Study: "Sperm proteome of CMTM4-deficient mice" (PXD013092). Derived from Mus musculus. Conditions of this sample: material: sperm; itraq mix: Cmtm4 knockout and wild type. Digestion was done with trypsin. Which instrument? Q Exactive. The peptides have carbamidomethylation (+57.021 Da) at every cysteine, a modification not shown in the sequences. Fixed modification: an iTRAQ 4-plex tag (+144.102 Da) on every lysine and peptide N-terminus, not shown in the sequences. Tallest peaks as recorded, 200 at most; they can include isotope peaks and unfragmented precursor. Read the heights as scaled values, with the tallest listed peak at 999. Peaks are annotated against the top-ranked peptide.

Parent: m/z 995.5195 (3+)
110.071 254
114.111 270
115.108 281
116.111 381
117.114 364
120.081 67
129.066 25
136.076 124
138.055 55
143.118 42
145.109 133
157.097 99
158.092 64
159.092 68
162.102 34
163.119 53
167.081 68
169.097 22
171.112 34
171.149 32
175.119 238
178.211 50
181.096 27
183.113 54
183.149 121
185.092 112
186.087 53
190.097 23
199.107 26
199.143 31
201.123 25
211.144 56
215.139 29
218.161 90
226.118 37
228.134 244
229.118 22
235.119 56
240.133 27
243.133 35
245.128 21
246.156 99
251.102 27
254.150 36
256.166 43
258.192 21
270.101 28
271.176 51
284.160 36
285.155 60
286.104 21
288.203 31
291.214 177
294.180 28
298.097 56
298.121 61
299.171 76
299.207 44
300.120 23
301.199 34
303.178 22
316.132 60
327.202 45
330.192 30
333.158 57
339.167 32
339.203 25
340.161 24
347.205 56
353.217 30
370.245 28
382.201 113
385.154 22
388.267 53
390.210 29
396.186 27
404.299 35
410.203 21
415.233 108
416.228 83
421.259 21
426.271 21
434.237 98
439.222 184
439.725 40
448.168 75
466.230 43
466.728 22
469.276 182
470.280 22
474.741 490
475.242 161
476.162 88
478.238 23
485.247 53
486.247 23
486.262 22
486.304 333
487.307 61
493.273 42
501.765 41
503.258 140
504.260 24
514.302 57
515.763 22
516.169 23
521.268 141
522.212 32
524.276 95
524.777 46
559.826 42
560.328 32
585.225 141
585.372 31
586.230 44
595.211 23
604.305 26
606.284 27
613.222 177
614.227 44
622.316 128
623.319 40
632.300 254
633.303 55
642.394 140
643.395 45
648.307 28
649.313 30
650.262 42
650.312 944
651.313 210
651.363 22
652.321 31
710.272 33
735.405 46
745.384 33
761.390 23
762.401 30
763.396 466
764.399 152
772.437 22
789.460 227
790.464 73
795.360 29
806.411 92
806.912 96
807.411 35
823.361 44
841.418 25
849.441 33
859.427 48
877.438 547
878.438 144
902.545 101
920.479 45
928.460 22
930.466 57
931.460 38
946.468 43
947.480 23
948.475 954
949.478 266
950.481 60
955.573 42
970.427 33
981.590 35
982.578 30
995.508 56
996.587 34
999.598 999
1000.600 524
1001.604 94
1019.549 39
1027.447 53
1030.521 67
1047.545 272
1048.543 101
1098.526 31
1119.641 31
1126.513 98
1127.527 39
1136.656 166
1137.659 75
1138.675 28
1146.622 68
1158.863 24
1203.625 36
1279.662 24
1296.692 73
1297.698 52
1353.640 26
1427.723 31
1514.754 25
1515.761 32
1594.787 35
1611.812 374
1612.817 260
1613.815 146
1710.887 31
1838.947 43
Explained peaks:
175.119  y1 +R
288.203  y2 +I
486.304  y4 +PT
585.372  y5 +V
642.394  y6 +G
789.460  y7 +F
902.545  y8 +I
999.598  y9 +P
1136.656  y10 +H
1296.692  y11 +C
1427.723  y12 +M
1514.754  y13 +S
1611.812  y14 +P
806.411  y14++
1710.887  y15 +V
1838.947  y17 +GA
246.156  b1 +T
347.205  b2 +T
434.237  b3 +S
521.268  b4 +S
650.312  b5 +E
763.396  b6 +I
877.438  b7 +N
948.475  b8 +A
1047.545  b9 +V
1146.622  b10 +V
1203.625  b11 +G
158.092  y1-NH3
271.176  y2-NH3
469.276  y4-NH3
772.437  y7-NH3
981.590  y9-H2O
982.578  y9-NH3
1119.641  y10-NH3
559.826  y10-H2O++
1279.662  y11-NH3
1594.787  y14-NH3
416.228  b3-H2O
503.258  b4-H2O
632.300  b5-H2O
745.384  b6-H2O
859.427  b7-H2O
930.466  b8-H2O
1030.521  b9-NH3
218.161  a1
493.273  a4
622.316  a5
735.405  a6
849.441  a7
920.479  a8
1019.549  a9
129.066  internal GA
143.118  internal AV-CO
157.097  internal VG
167.081  internal PS-H2O
171.112  internal AV
171.149  internal VV-CO
181.096  internal PT-H2O
183.149  internal PI-CO
185.092  internal PS
186.087  internal NA
199.107  internal PT
199.143  internal VV
211.144  internal PI
215.139  internal TI
228.134  internal IN
235.119  internal HP
243.133  internal EI
254.150  internal GVP
256.166  internal VVG
270.101  internal CH-CO
284.160  internal VPS
285.155  internal NAV
298.097  internal CH
298.121  internal PSM-H2O
299.171  internal INA
316.132  internal PSM
327.202  internal AVVG
415.233  internal PIFG
476.162  internal PSMC
514.302  internal PIFGV
516.169  internal SMCH
613.222  internal PSMCH
710.272  internal PSMCHP
110.071  imm H
120.081  imm F
145.109  tag ion
114.111  reporter
115.108  reporter
116.111  reporter
117.114  reporter
470.280  y4-NH3 isotope
487.307  y4 isotope
504.260  b4-H2O isotope
560.328  y10-H2O++ isotope
614.227  internal PSMCH isotope
623.319  a5 isotope
633.303  b5-H2O isotope
643.395  y6 isotope
651.313  b5 isotope
652.321  b5 2nd isotope
764.399  b6 isotope
790.464  y7 isotope
806.912  y14++ isotope
807.411  y14++ 2nd isotope
878.438  b7 isotope
949.478  b8 isotope
950.481  b8 2nd isotope
1000.600  y9 isotope
1001.604  y9 2nd isotope
1048.543  b9 isotope
1137.659  y10 isotope
1297.698  y11 isotope
1515.761  y13 isotope
1612.817  y14 isotope
1613.815  y14 2nd isotope
Assignment: TTSSEINAVVGAVPSMCHPIFGVPTIR
Match confidence: 99%
Other possibilities: none close
Chemical formula: C128[13C]3H214N35[15N]O39S2
Error: -0.5 ppm
Cleavages seen: 25 of 26
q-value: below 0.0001
Source protein: EF-hand domain-containing family member B (Efhb, Q8CDU5)
Protein positions: 720-746
Taxon: Mus musculus
Measured neutral mass: 2983.537 Da